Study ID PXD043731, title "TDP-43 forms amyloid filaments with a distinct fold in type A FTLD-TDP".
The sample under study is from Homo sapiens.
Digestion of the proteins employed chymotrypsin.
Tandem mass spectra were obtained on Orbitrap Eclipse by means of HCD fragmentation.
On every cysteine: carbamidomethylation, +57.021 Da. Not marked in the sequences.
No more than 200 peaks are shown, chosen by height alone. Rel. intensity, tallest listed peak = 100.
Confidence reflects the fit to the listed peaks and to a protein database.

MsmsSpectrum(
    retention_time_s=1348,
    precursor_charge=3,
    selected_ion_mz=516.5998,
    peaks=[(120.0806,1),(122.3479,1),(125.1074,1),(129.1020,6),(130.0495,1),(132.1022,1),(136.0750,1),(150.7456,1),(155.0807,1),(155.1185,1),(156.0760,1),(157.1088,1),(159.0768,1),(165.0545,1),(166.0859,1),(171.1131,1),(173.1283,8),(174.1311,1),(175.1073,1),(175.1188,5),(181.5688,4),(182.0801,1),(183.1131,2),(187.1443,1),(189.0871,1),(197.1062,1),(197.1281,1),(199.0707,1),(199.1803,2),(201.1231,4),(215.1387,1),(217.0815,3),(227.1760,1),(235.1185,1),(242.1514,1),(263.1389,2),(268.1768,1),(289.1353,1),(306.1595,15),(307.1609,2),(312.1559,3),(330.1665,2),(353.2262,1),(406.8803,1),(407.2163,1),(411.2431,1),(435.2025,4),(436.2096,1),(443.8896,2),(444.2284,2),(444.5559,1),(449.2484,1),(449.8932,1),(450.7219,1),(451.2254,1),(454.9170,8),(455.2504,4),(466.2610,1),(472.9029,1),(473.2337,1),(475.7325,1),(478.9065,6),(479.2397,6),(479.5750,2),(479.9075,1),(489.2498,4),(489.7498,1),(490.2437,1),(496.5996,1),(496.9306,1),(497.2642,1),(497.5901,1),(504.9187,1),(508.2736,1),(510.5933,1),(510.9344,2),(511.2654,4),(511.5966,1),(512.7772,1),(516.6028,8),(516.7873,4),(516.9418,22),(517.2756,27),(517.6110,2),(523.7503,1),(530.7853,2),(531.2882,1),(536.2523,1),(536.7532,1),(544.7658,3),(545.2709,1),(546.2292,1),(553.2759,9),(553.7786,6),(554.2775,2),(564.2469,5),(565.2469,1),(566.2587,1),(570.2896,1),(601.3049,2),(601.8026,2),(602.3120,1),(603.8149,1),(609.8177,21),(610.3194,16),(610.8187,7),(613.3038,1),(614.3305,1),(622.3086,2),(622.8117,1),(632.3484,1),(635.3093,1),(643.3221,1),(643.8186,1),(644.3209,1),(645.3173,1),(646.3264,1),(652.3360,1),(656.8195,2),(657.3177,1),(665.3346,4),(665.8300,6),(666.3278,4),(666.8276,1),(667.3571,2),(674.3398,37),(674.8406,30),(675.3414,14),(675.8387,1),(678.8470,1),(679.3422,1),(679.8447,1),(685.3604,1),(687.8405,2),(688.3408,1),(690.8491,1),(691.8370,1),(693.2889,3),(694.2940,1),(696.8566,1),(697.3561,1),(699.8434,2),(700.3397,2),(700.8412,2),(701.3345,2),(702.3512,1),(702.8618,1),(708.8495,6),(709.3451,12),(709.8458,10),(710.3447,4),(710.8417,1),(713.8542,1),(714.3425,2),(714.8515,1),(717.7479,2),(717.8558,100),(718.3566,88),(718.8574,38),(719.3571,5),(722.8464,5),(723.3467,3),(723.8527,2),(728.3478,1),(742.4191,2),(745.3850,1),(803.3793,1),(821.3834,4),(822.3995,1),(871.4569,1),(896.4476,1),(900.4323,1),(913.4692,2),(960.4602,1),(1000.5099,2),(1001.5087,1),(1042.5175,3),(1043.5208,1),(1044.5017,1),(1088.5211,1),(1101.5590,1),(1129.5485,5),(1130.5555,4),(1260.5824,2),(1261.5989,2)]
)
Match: LSELQRKEEEMR
Confidence in the match: secure
Other contenders: -
Modified residues: none
Mass error: +0.1 ppm
Backbone bonds with an ion: 11 of 11
Measured neutral mass: 1546.778 Da
Termini: one end was not made by the enzyme
Fragment matches:
175.1188 y1
306.1595 y2
435.2025 y3
564.2469 y4
693.2889 y5
821.3834 y6
489.2498 y7(2+)
553.2759 y8(2+)
609.8177 y9(2+)
406.8803 y9(3+)
674.3398 y10(2+)
449.8932 y10(3+)
717.8558 y11(2+)
478.9065 y11(3+)
201.1231 b2
330.1665 b3
157.1088 y1-18
289.1353 y2-17
546.2292 y4-18
803.3793 y6-18
960.4602 y7-17
1088.5211 y8-17
544.7658 y8-17(2+)
601.3049 y9-17(2+)
665.3346 y10-18(2+)
665.8300 y10-17(2+)
708.8495 y11-18(2+)
709.3451 y11-17(2+)
183.1131 b2-18
312.1559 b3-18
613.3038 b10-17(2+)
173.1283 a2
510.5933 prec-18(3+)
516.6028 prec(3+)
189.0871 int. SE-28
199.0707 int. SE-18
217.0815 int. SE
242.1514 int. LQ
174.1311 a2+i
307.1609 y2+i
407.2163 y9(3+)+i
436.2096 y3+i
479.2397 y11(3+)+i
479.5750 y11(3+)+2i
479.9075 y11(3+)+3i
489.7498 y7(2+)+i
545.2709 y8-17(2+)+i
553.7786 y8(2+)+i
554.2775 y8(2+)+2i
565.2469 y4+i
601.8026 y9-17(2+)+i
610.3194 y9(2+)+i
610.8187 y9(2+)+2i
666.3278 y10-17(2+)+i
666.8276 y10-17(2+)+2i
674.8406 y10(2+)+i
675.3414 y10(2+)+2i
675.8387 y10(2+)+3i
694.2940 y5+i
709.8458 y11-17(2+)+i
710.3447 y11-17(2+)+2i
710.8417 y11-17(2+)+3i
718.3566 y11(2+)+i
718.8574 y11(2+)+2i
719.3571 y11(2+)+3i